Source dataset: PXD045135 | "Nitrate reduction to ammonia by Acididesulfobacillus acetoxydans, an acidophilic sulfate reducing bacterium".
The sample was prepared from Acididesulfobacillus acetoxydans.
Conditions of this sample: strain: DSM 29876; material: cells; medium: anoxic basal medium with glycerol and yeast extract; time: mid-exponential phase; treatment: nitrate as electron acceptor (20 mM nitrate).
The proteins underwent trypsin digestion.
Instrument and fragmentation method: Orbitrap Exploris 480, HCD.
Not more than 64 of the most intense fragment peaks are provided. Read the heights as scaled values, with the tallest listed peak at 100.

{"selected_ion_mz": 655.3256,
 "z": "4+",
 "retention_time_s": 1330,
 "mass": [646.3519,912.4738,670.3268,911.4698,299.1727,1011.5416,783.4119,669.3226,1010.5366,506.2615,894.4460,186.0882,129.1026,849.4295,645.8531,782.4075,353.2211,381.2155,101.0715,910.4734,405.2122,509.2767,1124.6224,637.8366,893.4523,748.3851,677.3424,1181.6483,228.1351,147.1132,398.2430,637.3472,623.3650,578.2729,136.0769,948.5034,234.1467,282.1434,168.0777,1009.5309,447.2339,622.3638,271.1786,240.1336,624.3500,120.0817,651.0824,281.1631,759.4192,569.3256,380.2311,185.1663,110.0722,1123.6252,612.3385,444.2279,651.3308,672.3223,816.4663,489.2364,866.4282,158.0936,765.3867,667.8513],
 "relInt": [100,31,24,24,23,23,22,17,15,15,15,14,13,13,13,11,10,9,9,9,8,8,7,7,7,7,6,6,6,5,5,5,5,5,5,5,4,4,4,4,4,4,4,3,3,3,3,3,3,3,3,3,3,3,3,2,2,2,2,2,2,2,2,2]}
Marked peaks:
- y1-H2O, 129.1026
- Q immonium, 101.0715
- b3, 405.2122
- y1, 147.1132
- b2-H2O, 240.1336
- F immonium, 120.0817
- H immonium, 110.0722
- y11^2, 612.3385
- y12-NH3^2, 667.8513
First choice: EKFSEKNESGMQWADQHVIGVAK (confidence 0.60) / none of these (confidence 0.40)
Probable second peptide in the scan: QGLVQLYTGNSK, charge 2, m/z 654.36; its peaks: b2 186.0882, y2 234.1467, b3 299.1727, b4 398.2430, y6 669.3226, y7 782.4075, y9 1009.5309